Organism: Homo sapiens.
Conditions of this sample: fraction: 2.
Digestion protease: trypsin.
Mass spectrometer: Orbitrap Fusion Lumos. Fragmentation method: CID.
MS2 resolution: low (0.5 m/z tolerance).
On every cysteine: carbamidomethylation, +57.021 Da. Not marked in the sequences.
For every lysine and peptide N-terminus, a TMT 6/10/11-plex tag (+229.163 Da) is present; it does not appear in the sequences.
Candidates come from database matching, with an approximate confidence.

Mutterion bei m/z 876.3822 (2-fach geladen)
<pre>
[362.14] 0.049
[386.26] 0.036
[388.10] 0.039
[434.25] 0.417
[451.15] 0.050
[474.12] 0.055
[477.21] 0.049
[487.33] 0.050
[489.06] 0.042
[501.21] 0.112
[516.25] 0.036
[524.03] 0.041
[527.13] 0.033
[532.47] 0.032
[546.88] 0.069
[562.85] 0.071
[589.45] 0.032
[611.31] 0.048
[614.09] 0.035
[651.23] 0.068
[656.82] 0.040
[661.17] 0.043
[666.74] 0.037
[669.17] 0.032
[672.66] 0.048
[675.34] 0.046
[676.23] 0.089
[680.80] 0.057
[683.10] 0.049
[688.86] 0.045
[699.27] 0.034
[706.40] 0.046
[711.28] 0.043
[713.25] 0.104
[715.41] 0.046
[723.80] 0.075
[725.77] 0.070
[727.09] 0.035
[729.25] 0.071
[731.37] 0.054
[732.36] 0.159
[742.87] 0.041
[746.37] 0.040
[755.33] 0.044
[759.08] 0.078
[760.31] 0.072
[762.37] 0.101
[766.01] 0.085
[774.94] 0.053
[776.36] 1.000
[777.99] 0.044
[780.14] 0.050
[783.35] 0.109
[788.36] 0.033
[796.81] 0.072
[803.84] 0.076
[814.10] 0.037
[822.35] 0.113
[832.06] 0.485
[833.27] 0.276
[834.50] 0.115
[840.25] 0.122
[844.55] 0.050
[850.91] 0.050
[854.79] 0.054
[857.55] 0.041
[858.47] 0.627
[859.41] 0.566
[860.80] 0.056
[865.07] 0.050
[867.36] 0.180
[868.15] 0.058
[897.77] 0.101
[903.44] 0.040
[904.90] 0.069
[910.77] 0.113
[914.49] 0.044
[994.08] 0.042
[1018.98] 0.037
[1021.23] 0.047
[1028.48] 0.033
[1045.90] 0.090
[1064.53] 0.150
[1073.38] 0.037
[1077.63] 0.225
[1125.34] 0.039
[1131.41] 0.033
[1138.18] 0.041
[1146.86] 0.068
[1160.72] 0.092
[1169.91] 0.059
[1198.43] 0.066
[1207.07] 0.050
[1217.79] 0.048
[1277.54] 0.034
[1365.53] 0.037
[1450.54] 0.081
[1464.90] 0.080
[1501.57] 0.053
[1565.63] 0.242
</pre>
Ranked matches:
#1 NTNSNVAM(ox)DEEDPA (prob. 90%)
Chemical formula: C66[13C]4H111N18[15N]O31S
Calculated mass: 1750.7519 Da
Mass error: -1.2 ppm
Explained intensity: 11%
From protein: DNA-directed RNA polymerase III subunit RPC9 (CRCP, O75575)
Location: 135-148
Residues the ladder does not order: N1-A7, D9-E11, P13-A14
Ions assigned: {"675.34": "y6", "732.36": "a5", "822.35": "y7", "867.36": "prec-H2O 2+", "1077.63": "b8", "1450.54": "b11", "1565.63": "b12"}